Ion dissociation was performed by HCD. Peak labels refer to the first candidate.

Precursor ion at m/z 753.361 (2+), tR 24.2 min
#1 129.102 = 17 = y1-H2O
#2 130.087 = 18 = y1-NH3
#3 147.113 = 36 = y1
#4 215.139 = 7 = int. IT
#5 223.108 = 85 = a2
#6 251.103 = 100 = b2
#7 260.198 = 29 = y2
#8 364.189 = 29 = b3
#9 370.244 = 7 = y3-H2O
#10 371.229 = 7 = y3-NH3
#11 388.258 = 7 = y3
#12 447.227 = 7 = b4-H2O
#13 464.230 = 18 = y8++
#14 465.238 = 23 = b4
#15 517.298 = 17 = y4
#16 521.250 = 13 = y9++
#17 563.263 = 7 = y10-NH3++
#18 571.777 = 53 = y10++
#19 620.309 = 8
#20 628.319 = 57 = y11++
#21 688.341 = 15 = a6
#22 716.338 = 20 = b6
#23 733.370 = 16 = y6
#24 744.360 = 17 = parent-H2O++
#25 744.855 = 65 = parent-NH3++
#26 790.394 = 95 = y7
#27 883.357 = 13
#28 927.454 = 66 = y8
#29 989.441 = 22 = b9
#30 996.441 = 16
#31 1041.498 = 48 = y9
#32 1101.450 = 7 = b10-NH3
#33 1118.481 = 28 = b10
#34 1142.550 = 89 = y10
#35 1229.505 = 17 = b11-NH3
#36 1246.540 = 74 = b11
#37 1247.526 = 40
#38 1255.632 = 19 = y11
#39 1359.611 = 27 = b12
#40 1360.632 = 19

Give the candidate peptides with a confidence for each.
SYITNHGSEEQIK
Assignment confidence: 99%

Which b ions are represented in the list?
b2, b3, b4, b6, b9, b10, b11 and b12.

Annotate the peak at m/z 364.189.
Identity of m/z 364.189: b3 - the first 3 residues (SYI), charge 1+.

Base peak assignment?
The ion b2 accounts for m/z 251.103: the first 2 residues (SY), charge 1+.